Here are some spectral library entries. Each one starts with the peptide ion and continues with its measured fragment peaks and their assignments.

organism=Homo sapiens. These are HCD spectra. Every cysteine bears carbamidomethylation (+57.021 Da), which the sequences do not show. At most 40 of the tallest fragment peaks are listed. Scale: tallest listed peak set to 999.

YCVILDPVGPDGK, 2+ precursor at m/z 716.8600
101.071	68	?
120.081	79	?
129.103	378	y1-H2O
130.086	111	y1-NH3
136.076	557	Y immonium
147.113	200	y1
181.097	515	?
199.107	67	?
199.143	68	?
204.134	71	y2
217.082	70	?
227.139	249	?
232.110	72	?
302.134	75	y3-NH3
307.075	96	?
324.101	819	b2
332.160	332	?
416.211	74	y4
423.169	555	b3
429.732	204	?
447.136	82	?
473.235	311	y5
525.851	64	?
536.249	193	b4
650.330	93	?
669.357	999	y7
711.353	87	?
724.328	67	?
761.396	74	?
784.387	358	y8
823.501	84	?
858.455	572	?
887.501	372	?
897.463	528	y9
918.453	80	?
996.957	93	?
1010.557	420	y10
1011.545	93	?
1109.615	480	y11
1177.476	76	?
P(correct): 99%

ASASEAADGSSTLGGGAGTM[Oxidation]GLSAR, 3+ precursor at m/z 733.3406
159.077	182	b2
175.120	156	y1
212.104	210	b3-H2O
246.157	140	y2
270.109	98	internal-ASE-H2O
288.121	139	internal-ASE
333.189	567	y3
395.699	157	y8-H2O²⁺
410.165	110	?
428.177	227	b5-H2O
440.222	100	y9²⁺
446.189	146	b5
499.216	228	b6-H2O
500.210	117	?
503.296	540	y5
516.750	115	y12-H2O²⁺
517.228	174	b6
570.255	113	b7-H2O
586.337	123	y6-CH4SO
588.262	122	b7
650.332	319	y6
687.383	98	y7-CH4SO
703.293	144	b8
744.402	452	y8-CH4SO
751.379	203	y7
790.390	114	y8-H2O
808.400	919	y8
829.336	109	b10-H2O
847.341	111	b10
872.467	102	y10-CH4SO
879.438	169	y9
929.486	191	y11-CH4SO
936.461	233	y10
986.505	502	y12-CH4SO
993.483	358	y11
999.407	185	?
1017.413	179	b12-H2O
1032.493	141	y12-H2O
1050.503	999	y12
1163.585	111	y13
P(correct): 99%

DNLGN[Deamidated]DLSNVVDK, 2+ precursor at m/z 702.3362
110.072	71	?
120.081	47	?
129.102	109	y1-H2O
130.086	56	y1-NH3
136.076	83	?
147.113	107	y1
171.113	37	internal-LG
173.128	37	?
175.119	55	?
185.056	88	?
195.040	45	?
202.082	123	a2
212.067	95	b2-H2O
213.051	97	b2-NH3
230.077	999	b2
262.140	133	y2
298.140	49	?
310.140	42	?
315.166	57	a3
326.134	34	b3-NH3
343.161	84	b3
355.161	56	?
361.208	116	y3
372.206	47	?
383.155	52	b4-NH3
400.183	33	b4
401.165	31	internal-LGN[Deamidated]D
460.277	46	y4
574.320	63	y5
587.801	33	y11²⁺
646.351	36	?
661.352	160	y6
743.407	138	?
774.435	178	y7
889.463	89	y8
963.515	39	?
1004.490	254	y9
1043.501	44	y10-H2O
1061.511	712	y10
1174.595	117	y11
P(correct): 99%